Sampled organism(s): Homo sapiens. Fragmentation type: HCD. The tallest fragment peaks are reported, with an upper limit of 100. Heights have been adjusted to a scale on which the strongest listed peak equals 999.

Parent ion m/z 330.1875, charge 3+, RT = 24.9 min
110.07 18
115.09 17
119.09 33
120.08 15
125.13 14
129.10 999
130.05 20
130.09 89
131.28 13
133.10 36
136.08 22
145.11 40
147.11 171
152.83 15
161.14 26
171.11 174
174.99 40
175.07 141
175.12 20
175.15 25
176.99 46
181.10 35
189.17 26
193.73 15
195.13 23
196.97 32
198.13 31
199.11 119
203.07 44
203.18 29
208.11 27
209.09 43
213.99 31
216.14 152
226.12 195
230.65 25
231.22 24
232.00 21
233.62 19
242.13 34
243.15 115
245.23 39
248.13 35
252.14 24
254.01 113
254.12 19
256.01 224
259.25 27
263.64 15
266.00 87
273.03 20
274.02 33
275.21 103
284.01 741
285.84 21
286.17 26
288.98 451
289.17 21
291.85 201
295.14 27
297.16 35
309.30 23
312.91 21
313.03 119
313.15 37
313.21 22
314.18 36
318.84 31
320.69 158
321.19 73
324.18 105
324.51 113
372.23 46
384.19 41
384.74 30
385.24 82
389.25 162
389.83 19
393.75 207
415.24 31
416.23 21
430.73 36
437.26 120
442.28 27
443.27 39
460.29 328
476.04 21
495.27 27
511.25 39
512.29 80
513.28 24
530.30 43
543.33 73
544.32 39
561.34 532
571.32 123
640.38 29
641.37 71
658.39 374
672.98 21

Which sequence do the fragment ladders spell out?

Converting the precursor at m/z 330.1875 (3+) to neutral mass gives 987.541 Da.

In the y series, reading runs from the C-terminus and begins at water plus a proton (19.018):
y1 147.11: +128.09 = K
y2 275.21: +128.10 = K
y3 389.25: +114.04 = N
y4 460.29: +71.04 = A
y5 561.34: +101.05 = T
y6 658.39: +97.05 = P
End of the y ladder to MH+: 330.16 = a stretch of undetermined residues

These singly charged ions give only part of the sequence: [gap 330.16]PTANKK.

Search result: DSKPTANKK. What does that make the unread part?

330.16 = DSK (calculated 330.154)
Calculated mass 987.535 Da; observed 987.541 Da.

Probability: 99%
Fragment matches:
129.10,y_1-H2O
130.09,y_1-NH3
147.11,y_1
175.07,a_2
195.13,y_3 2+
203.07,b_2
230.65,y_4 2+
275.21,y_2
291.85,y_8 3+
313.15,b_3-H2O
314.18,internal-ANK
320.69,y_6-H2O 2+
321.19,y_6-NH3 2+
324.18,precursor-H2O 3+
324.51,precursor-NH3 3+
372.23,y_3-NH3
384.19,internal-PTAN
384.74,y_7-H2O 2+
385.24,y_7-NH3 2+
389.25,y_3
393.75,y_7 2+
437.26,y_8 2+
442.28,y_4-H2O
443.27,y_4-NH3
460.29,y_4
511.25,b_5-H2O
512.29,internal-PTANK
543.33,y_5-H2O
561.34,y_5
640.38,y_6-H2O
641.37,y_6-NH3
658.39,y_6